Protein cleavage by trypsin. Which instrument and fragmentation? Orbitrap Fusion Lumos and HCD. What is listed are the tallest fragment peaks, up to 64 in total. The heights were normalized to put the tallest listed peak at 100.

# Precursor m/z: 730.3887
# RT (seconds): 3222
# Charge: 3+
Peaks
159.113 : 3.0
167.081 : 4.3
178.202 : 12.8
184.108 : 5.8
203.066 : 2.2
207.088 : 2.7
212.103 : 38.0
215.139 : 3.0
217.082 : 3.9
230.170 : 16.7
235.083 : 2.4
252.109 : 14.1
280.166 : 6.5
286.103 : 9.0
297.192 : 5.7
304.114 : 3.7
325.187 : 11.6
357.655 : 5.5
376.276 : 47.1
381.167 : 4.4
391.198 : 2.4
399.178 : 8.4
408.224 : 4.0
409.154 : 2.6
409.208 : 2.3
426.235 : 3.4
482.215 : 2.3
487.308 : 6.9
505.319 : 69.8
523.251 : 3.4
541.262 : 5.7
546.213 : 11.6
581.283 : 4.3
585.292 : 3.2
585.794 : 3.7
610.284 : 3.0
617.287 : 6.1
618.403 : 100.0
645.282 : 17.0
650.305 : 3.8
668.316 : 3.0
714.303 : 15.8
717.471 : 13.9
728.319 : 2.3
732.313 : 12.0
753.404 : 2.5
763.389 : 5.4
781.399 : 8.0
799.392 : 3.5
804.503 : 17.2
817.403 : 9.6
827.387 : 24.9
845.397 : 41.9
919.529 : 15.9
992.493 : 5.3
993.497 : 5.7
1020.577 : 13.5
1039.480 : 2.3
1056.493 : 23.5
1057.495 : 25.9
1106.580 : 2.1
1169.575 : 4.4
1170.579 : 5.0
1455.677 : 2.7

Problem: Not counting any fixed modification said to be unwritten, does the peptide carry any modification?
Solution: Yes. The peptide carries the following: oxidation on M4 and a TMT 6/10/11-plex tag on K17.

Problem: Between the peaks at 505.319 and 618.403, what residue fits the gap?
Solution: With a residue mass of 113.084, leucine or isoleucine (L/I) matches the gap of 113.084.

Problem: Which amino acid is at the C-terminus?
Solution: It is lysine (K).

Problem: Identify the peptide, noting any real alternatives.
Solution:
- HNFM[Oxidation]VSLPNITDSVIEK[TMT6plex] (confidence 99%)

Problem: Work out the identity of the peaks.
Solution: 184.108 int. PN-CO; 203.066 int. DS; 212.103 int. PN; 215.139 int. IT; 217.082 int. TD; 230.170 tag ion; 235.083 b2-NH3; 252.109 b2; 286.103 int. TDS-H2O; 304.114 int. TDS; 325.187 int. LPN; 357.655 b6-H2O²⁺; 376.276 y1; 381.167 b3-H2O; 399.178 b3; 409.154 int. NFM[Oxidation]; 426.235 int. PNIT; 482.215 b4-CH4SO; 487.308 y2-H2O; 505.319 y2; 541.262 int. PNITD; 546.213 b4; 581.283 b5-CH4SO; 585.292 b10²⁺; 585.794 b10²⁺ iso1; 617.287 a5; 618.403 y3; 645.282 b5; 668.316 b6-CH4SO; 714.303 b6-H2O; 717.471 y4; 732.313 b6; 781.399 b7-CH4SO; 804.503 y5; 817.403 a7; 827.387 b7-H2O; 845.397 b7; 919.529 y6; 992.493 b9-CH4SO; 993.497 b9-CH4SO iso1; 1020.577 y7; 1056.493 b9; 1057.495 b9 iso1; 1169.575 b10; 1170.579 b10 iso1

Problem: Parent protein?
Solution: Interferon-inducible GTPase 1 (Iigp1, Q9QZ85), residues 257 to 273.

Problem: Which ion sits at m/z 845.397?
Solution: m/z 845.397 is assigned as b7, that is, the first 7 residues (HNFMVSL), charge 1+.